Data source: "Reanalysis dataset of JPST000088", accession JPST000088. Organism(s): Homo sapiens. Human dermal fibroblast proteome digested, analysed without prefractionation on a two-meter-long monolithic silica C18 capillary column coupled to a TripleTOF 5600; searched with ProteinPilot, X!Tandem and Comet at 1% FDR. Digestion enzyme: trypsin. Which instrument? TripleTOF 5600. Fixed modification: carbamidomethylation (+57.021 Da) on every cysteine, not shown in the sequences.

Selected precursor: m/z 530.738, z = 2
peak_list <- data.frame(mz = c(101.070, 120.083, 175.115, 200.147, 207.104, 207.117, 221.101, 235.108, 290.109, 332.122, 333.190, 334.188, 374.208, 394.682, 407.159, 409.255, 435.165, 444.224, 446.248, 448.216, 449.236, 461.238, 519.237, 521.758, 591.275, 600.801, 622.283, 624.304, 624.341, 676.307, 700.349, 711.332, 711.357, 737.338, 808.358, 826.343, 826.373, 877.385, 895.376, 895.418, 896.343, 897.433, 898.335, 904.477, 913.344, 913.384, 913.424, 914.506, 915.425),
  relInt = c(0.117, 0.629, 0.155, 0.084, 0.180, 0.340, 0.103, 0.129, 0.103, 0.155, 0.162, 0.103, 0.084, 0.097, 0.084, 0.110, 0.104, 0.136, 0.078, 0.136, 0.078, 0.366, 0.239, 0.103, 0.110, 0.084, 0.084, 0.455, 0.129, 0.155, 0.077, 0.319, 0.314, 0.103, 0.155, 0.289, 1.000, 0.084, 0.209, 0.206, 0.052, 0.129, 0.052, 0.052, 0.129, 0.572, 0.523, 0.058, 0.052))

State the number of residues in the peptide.
It has 9 residues.

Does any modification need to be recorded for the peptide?
The answer is no.

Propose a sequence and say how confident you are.
FSDSYSQAR
Posterior probability: 99%

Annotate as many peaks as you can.
101.07 = imm. Q | 120.08 = imm. F | 175.12 = y1+ | 235.11 = b2+ | 332.12 = b3-H2O+ | 374.21 = y3+ | 444.22 = y4-NH3+ | 461.24 = y4+ | 624.30 = y5+ | 711.33 = y6+ | 808.36 = y7-H2O+ | 826.37 = y7+ | 895.38 = y8-H2O+ | 913.38 = y8+

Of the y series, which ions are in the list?
y1, y3, y4, y5, y6, y7 and y8.